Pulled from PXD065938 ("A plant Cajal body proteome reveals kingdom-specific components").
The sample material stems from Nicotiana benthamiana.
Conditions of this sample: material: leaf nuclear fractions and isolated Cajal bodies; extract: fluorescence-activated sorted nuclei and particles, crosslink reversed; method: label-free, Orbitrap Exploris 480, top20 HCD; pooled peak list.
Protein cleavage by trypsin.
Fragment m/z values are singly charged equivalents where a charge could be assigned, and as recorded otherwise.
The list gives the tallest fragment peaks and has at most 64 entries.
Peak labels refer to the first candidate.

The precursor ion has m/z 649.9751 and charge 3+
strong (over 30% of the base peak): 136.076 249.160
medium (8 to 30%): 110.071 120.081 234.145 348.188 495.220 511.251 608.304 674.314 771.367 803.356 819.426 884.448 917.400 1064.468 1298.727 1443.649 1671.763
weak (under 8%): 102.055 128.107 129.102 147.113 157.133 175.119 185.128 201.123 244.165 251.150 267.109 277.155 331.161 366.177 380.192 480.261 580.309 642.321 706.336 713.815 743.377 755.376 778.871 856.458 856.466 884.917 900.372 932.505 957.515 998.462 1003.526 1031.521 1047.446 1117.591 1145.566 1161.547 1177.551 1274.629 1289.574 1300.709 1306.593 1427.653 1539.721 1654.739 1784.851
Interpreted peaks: [(136.076, "Y immonium"), (249.160, "a2"), (120.081, "F immonium"), (674.314, "y5"), (511.251, "y4"), (771.367, "b6"), (884.448, "b7"), (1671.763, "y13"), (917.400, "y7"), (1443.649, "y11"), (803.356, "y6"), (348.188, "y3"), (495.220, "int. DLHE"), (110.071, "H immonium"), (1064.468, "y8"), (234.145, "y2"), (277.155, "b2"), (856.458, "a7"), (366.177, "int. DLH"), (1654.739, "y13-NH3"), (1177.551, "y9"), (1784.851, "y14"), (147.113, "y1"), (1031.521, "b8"), (102.055, "E immonium"), (1306.593, "y10"), (129.102, "y1-H2O"), (267.109, "int. HE"), (1047.446, "y8-NH3"), (380.192, "int. LHE"), (1003.526, "a8"), (778.871, "y12 2+"), (743.377, "a6"), (251.150, "int. LH"), (642.321, "b5"), (713.815, "y11-NH3 2+"), (900.372, "y7-NH3"), (1145.566, "b9"), (331.161, "y3-NH3"), (1289.574, "y10-NH3"), (1539.721, "y12-NH3")]
Ranking:
1) YLDLHELFNEYYNSK - very high
Monoisotopic mass: 1946.9050 Da; Share of listed intensity explained: 81%; Cleavages seen: 14 of 14